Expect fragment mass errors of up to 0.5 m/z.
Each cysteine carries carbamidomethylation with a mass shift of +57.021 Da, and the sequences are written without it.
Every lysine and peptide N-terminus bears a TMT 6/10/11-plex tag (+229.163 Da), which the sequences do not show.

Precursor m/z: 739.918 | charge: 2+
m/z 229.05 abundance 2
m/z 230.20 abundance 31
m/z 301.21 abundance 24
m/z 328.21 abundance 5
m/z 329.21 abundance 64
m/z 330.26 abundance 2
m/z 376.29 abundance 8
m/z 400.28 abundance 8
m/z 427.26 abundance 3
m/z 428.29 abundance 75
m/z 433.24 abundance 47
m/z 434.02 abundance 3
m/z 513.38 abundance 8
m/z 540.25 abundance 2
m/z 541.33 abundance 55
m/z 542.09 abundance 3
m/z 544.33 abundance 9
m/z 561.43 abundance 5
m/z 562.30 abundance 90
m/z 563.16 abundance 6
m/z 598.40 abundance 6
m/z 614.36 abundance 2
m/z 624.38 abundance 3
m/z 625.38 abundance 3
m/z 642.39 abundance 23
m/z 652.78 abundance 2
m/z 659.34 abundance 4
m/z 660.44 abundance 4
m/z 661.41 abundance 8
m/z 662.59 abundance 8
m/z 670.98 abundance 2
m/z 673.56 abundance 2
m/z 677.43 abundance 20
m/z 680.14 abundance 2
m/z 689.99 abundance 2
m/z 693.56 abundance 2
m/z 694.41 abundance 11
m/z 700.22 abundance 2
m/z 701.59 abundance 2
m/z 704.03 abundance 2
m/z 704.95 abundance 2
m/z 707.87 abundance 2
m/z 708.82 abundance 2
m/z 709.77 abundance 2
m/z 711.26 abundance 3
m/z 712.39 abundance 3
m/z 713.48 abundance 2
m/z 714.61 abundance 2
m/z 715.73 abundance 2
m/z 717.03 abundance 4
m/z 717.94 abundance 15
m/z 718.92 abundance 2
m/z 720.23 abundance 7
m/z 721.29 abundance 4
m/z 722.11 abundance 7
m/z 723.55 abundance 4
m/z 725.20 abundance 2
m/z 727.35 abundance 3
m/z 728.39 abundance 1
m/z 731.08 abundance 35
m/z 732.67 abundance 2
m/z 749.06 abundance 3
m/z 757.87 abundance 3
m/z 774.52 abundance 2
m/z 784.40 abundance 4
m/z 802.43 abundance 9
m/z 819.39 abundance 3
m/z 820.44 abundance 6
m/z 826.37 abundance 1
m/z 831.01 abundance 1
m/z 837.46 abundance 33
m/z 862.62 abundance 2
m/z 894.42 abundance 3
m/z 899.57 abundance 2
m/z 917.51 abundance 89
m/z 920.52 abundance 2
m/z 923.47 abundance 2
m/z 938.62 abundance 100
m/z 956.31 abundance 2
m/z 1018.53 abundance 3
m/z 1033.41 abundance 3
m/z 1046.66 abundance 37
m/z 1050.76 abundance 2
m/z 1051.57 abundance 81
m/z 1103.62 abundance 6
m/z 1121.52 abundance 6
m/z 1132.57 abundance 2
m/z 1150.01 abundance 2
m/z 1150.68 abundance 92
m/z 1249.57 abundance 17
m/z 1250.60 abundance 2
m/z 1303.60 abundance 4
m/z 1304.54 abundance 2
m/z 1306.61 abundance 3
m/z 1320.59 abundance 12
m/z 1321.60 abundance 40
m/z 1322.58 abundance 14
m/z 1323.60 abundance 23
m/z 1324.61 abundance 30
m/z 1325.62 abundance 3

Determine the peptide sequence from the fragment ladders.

Precursor m/z 739.918, charge 2+, neutral mass 1477.821 Da.

y series, read from the C-terminus, beginning at water plus a proton (19.018):
y1 376.29: +357.27 = K(+229.16)
y2 433.24: +56.95 = G
y3 562.30: +129.06 = E
y4 677.43: +115.13 = D
y5 837.46: +160.03 = C(+57.02)
y6 938.62: +101.16 = T
y7 1051.57: +112.95 = L/I
y8 1150.68: +99.11 = V
Delta mass, final y ion to intact peptide (MH+): 328.15 = V with the terminal +229.16

b ladder, starting at 1.007 for a proton, read from the N-terminus:
b1 329.21: +328.20 = V with the terminal +229.16
b2 428.29: +99.08 = V
b3 541.33: +113.04 = L/I
b4 642.39: +101.06 = T
b5 802.43: +160.04 = C(+57.02)
b6 917.51: +115.08 = D
b7 1046.66: +129.15 = E
b8 1103.62: +56.96 = G
Delta (MH+ - H2O - last b): 357.20 = K(+229.16)

Calculated mass 1477.822 Da; matched peptide VVITCDEGK. These steps cannot tell L from I.

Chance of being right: 0.99
Ions assigned:
938.62	y6
1150.68	y8
562.30	y3
917.51	b6
1051.57	y7
428.29	b2
329.21	b1
541.33	b3
433.24	y2
1046.66	b7
731.08	prec-H2O(2+)
837.46	y5
301.21	a1
642.39	b4
677.43	y4
544.33	y3-H2O
802.43	b5
400.28	a2
376.29	y1
513.38	a3
820.44	y5-NH3
1103.62	b8
563.16	y3 13C
660.44	y4-NH3
784.40	b5-H2O
659.34	y4-H2O
1018.53	a7
624.38	b4-H2O
819.39	y5-H2O
774.52	a5
920.52	y6-H2O
1132.57	y8-H2O